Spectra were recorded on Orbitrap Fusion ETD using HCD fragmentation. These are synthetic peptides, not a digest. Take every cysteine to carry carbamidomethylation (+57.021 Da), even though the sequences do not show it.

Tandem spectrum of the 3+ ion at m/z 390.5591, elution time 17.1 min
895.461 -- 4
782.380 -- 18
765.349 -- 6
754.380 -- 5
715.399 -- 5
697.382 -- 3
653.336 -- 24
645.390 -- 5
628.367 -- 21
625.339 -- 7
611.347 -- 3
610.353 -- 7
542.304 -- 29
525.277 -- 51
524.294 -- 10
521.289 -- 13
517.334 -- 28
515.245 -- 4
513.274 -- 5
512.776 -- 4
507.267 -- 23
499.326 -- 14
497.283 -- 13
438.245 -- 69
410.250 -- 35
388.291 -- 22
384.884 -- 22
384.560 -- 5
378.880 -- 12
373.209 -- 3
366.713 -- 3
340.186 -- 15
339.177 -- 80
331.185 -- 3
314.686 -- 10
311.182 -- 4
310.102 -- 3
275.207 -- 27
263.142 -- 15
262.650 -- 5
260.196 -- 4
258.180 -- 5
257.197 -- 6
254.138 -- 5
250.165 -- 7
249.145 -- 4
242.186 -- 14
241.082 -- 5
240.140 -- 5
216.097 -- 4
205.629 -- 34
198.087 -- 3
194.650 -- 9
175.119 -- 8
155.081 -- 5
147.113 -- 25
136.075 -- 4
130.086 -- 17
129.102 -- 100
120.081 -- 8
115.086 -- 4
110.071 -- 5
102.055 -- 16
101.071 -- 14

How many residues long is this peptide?
Length: 10 residues.

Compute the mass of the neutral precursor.
Evaluating 3 × (m/z − 1.00728) gives 1168.655 Da.

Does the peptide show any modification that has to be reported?
Yes, it has cyclisation to pyroglutamate on the N-terminus.

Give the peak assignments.
y1 +K: 147.11
y2 +K: 275.21
y3 +L: 388.29
y3^2+: 194.65
y4 +E: 517.33
y5 +Q: 645.39
y6^2+ +S: 366.71
b3 +(-17.03)-QAR: 339.18
b4 +V: 438.25
b5 +S: 525.28
b5^2+: 263.14
b6 +Q: 653.34
b7 +E: 782.38
b8 +L: 895.46
y1-H2O: 129.10
y1-NH3: 130.09
y2-H2O: 257.20
y2-NH3: 258.18
y4-H2O: 499.33
y4-H2O^2+: 250.17
y5-NH3: 628.37
y5-NH3^2+: 314.69
y6-NH3: 715.40
b5-H2O: 507.27
b5-H2O^2+: 254.14
b7-NH3: 765.35
a2: 155.08
a3: 311.18
a4: 410.25
a5: 497.28
a6: 625.34
a7: 754.38
parent-H2O^3+: 384.56
parent-NH3^3+: 384.88
int. SQ-H2O: 198.09
int. SQ: 216.10
int. LK: 242.19
Imm-Q: 101.07
Imm-E: 102.06
b3 iso1: 340.19

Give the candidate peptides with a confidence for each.
(-17.03)-QARVSQELKK - confident, 99%

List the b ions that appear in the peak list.
b3, b4, b5, b6, b7 and b8.

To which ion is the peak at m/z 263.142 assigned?
Peak m/z 263.142 -> b5^2+: the first 5 residues (QARVS), charge 2+.

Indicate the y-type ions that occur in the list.
y1, y2, y3, y4, y5 and y6.

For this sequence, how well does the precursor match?
Referenced to the computed m/z of 390.5594, the error is -0.8 ppm.